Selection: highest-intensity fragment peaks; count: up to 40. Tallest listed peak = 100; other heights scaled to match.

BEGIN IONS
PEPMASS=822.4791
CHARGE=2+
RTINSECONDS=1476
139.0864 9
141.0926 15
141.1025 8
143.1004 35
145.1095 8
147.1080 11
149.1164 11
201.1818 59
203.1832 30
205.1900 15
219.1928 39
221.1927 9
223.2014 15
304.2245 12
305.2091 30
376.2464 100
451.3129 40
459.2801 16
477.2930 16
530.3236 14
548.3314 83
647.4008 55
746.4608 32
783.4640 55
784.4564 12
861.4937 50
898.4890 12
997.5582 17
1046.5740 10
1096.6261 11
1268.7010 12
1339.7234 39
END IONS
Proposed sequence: (itraq8)-ATAVVDGQFK(itraq8) (confident)
Elemental formula: C60[13C]14H122N18[15N]2O21 | Matched intensity: 63% | Cleavages seen: 8 of 9 | Protein: Peroxiredoxin-2 (NKEF-B, A0A0F6MVY1) | Location: 17-26 | Species: Ctenopharyngodon idella | Neutral mass: 1642.944 Da
Assignments:
ion	m/z
b1	376.2464
b3	548.3314
b4	647.4008
y4	783.4640
b6	861.4937
y1	451.3129
b5	746.4608
cleaved tag	305.2091
y6	997.5582
b2-18	459.2801
b2	477.2930
b3-18	530.3236
y9	1268.7010
y5	898.4890
y7	1096.6261
b8	1046.5740

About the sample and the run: The proteins were cleaved with trypsin. Acquisition was done on Q Exactive.